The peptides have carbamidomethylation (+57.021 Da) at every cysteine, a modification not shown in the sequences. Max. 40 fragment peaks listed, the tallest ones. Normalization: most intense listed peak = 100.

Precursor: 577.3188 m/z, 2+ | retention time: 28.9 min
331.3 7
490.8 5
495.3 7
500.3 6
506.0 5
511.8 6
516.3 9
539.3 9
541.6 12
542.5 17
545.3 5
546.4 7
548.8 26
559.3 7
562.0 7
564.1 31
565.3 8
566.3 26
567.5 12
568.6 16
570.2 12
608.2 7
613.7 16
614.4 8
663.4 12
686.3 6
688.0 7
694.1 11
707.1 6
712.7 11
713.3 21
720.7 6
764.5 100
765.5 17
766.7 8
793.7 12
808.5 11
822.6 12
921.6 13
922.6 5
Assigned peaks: y4 = 495.3, y7 +SLL = 808.5, y8 +I = 921.6, b5 = 546.4, b7 +LY = 822.6, precursor-H2O 2+ = 568.6, y8 M+1 = 922.6
Potential peptides:
  TMISLLYANK (very likely)
Mods: none
Calculated monoisotopic mass: 1152.6213 Da
Error: +1.5 ppm
Bonds covered: 5 of 9
Protein match: cytochrome-b5 reductase (LINJ_22_0590, A4HZV5)
Position in protein: 173-182
Neutral mass: 1152.623 Da
Stretches of unproven order: T1-M2, S4-L5, A8-K10

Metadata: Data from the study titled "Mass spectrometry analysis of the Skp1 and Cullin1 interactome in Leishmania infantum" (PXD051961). Species: Leishmania infantum. Cleavage enzyme: trypsin. MS/MS on LTQ Orbitrap Velos, fragmentation by CID. Low-resolution MS/MS; allow 0.5 m/z on fragment masses.